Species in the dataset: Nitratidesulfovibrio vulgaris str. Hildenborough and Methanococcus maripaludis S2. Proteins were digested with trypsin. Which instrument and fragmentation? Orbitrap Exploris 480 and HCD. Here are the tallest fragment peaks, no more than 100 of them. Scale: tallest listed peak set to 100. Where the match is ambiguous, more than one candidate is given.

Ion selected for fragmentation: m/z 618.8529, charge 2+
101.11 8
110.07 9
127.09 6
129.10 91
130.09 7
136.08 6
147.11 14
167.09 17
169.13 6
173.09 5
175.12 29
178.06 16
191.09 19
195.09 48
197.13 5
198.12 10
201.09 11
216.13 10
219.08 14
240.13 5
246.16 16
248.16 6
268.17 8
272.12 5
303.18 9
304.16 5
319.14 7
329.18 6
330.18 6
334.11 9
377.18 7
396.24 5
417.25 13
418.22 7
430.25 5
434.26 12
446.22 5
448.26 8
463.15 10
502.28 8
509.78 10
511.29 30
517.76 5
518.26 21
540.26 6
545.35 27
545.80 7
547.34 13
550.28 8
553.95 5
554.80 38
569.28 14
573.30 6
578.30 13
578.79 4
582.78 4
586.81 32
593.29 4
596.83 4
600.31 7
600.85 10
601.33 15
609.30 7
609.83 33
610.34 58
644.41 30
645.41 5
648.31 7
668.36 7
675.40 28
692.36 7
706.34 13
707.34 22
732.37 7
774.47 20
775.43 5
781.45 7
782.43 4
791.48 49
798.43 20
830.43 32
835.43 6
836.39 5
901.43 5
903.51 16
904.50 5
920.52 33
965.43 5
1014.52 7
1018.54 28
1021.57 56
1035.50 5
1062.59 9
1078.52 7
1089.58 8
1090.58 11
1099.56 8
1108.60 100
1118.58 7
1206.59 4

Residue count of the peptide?
Residues: 10.

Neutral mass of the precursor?
1235.691 Da, from (m/z − 1.00728) × 2.

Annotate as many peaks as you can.
a1 = 101.11; y1 = 175.12; b2-H2O = 198.12; b2 = 216.13; y2 = 304.16; y6++ = 396.24; y3 = 417.25; b4 = 446.22; y8-H2O++ = 502.28; y8++ = 511.29; y4 = 545.35; y9-H2O++ = 545.80; y9++ = 554.80; parent-NH3++ = 610.34; y5 = 644.41; b6 = 692.36; y6 = 791.48; y7 = 920.52; y8 = 1021.57; b9 = 1062.59; y9 = 1108.60

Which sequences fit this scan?
KSTEFVKLER
Confidence: confident, 99%

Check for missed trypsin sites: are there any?
The peptide has 2, after K1 and K7.

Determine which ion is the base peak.
For m/z 1108.60, the assignment is y9: the last 9 residues (STEFVKLER), charge 1+.